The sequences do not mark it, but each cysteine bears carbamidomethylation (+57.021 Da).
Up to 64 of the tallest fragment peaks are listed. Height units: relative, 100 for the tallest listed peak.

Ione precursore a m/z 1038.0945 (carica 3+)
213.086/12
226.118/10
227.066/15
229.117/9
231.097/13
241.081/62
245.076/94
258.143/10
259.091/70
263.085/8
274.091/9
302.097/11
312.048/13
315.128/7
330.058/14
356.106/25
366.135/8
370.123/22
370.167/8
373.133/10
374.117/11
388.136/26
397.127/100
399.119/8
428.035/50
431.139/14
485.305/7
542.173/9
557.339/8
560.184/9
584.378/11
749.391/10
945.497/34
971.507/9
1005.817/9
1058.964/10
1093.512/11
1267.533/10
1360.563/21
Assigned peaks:
mz,ion
259.091,b(2)
388.136,b(3)
241.081,b(2)-H2O
370.123,b(3)-H2O
231.097,a(2)
356.106,internal-EED-H2O
374.117,internal-EED
Possible sequences: {"EEEEEEEDEDDDSSLYTSSLAM(+15.99)KVCR with an M+1 precursor": 0.40, "GSRAKPVVSDDDSDEEQEEDRSGSGSEED with an M+1 precursor": 0.20}
Measured neutral mass: 3111.262 Da (M+1 peak)

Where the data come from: Species listed for the study: Macaca mulatta and Rattus norvegicus. Recorded for this sample: material: dorsolateral prefrontal cortex; time: 7 years of age; age group: young; extract: heat-stable fraction, TiO2 phosphopeptide enrichment. For digestion, trypsin was used. The measurements were made on Q Exactive.